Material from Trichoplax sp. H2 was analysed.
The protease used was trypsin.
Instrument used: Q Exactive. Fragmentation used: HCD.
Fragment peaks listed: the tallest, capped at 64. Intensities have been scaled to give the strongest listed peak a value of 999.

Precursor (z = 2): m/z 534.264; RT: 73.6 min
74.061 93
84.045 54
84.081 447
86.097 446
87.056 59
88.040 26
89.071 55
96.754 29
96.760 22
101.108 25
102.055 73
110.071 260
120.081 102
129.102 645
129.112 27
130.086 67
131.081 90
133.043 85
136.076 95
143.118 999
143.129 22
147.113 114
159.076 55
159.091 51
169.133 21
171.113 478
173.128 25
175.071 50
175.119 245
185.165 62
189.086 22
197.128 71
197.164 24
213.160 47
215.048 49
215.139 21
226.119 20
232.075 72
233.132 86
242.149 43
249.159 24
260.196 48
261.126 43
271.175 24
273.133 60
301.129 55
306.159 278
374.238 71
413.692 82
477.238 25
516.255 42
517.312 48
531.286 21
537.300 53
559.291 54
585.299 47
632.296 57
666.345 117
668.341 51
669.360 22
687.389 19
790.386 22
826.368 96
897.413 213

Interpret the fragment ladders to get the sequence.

The 2+ precursor at m/z 534.264 corresponds to a neutral mass of 1066.513 Da.

The y ladder begins at 19.018 (water plus a proton) and is read from the C-terminus:
y1 147.113: +128.095 = K
y2 260.196: +113.083 = L/I
y3 374.238: +114.042 = N
y4 537.300: +163.062 = Y
y5 666.345: +129.045 = E
y6 826.368: +160.023 = C(+57.02)
y7 897.413: +71.045 = A
Going from the last y ion to the whole peptide (MH+): 170.11 = a gap that may be A + V, or G + L/I (this step gives no order)

b fragments, read from the N-terminus, starting with one proton (1.007):
b2 171.113: +170.106 = a gap that may be A + V, or G + L/I (this step gives no order)
b3 242.149: +71.036 = A

These steps get as far as {170.106}AC[Carbamidomethyl]EYNLK, leaving the gaps open. Each L may be isoleucine.

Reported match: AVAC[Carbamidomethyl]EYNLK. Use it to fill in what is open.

AV accounts for the 170.106 gap (calc. 170.106).
Calculated mass 1066.512 Da; observed 1066.513 Da.

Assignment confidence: 99%
Marked peaks:
84.045 imm(E-H2O)
84.081 imm(K-NH3)
86.097 imm(L/I)
87.056 imm(N)
101.108 imm(K)
102.055 imm(E)
129.102 y1-H2O
130.086 y1-NH3
133.043 imm(C(cam))
136.076 imm(Y)
143.118 a2
147.113 y1
171.113 b2
232.075 int(AC[Carbamidomethyl])
242.149 b3
260.196 y2
374.238 y3
413.692 y6++
537.300 y4
666.345 y5
826.368 y6
897.413 y7